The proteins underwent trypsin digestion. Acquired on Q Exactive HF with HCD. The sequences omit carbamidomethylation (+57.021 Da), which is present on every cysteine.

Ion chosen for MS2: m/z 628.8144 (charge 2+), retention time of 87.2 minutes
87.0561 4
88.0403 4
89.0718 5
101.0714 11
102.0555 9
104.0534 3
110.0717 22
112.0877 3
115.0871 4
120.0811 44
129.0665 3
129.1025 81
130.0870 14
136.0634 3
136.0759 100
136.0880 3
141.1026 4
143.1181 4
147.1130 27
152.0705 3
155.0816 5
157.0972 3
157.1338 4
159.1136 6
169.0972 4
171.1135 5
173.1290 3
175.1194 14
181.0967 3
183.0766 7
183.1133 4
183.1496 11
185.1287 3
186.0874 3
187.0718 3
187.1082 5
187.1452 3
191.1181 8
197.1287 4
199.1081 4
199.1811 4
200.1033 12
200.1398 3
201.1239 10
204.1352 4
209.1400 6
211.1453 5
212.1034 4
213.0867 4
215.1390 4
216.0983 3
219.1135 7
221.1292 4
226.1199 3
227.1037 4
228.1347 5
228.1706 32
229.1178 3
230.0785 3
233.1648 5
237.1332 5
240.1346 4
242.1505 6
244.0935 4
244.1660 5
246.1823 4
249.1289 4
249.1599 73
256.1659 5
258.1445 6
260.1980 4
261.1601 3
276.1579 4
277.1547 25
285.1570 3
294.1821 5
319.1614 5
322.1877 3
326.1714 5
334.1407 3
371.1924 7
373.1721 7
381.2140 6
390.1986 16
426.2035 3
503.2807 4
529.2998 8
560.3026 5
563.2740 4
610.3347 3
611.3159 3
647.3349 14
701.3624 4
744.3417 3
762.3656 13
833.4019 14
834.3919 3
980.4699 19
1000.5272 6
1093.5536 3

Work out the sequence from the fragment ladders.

The precursor's neutral mass is 1255.614 Da, given m/z 628.8144 and charge 2+.

y ladder from the C-terminus, baseline water + proton = 19.018:
y1 147.1130: +128.0952 = K
y2 276.1579: +129.0449 = E
y3 390.1986: +114.0407 = N
y4 503.2807: +113.0821 = L/I
y5 560.3026: +57.0219 = G
y6 647.3349: +87.0323 = S
y7 762.3656: +115.0307 = D
y8 833.4019: +71.0363 = A
y9 980.4699: +147.0680 = F
y10 1093.5536: +113.0837 = L/I
Delta mass, final y ion to intact peptide (MH+): 163.07 = Y

Answer: the peptide is YLFADSGINEK, with calculated mass 1255.608 Da. The mass differences alone cannot distinguish L from I.

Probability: 0.99
Fragment assignments: 147.1130 -> y1, 276.1579 -> y2, 390.1986 -> y3, 503.2807 -> y4, 560.3026 -> y5, 647.3349 -> y6, 762.3656 -> y7, 833.4019 -> y8, 980.4699 -> y9, 1093.5536 -> y10, 277.1547 -> b2, 129.1025 -> y1-18, 130.0870 -> y1-17, 258.1445 -> y2-18, 373.1721 -> y3-17, 249.1599 -> a2, 143.1181 -> internal-GI-28, 171.1135 -> internal-GI, 187.0718 -> internal-AD, 191.1181 -> internal-FA-28, 200.1398 -> internal-IN-28, 216.0983 -> internal-NE-28, 219.1135 -> internal-FA, 228.1347 -> internal-IN, 233.1648 -> internal-LF-28, 244.0935 -> internal-NE, 261.1601 -> internal-LF, 285.1570 -> internal-GIN, 334.1407 -> internal-FAD, 87.0561 -> immonium N, 88.0403 -> immonium D, 102.0555 -> immonium E, 120.0811 -> immonium F, 136.0759 -> immonium Y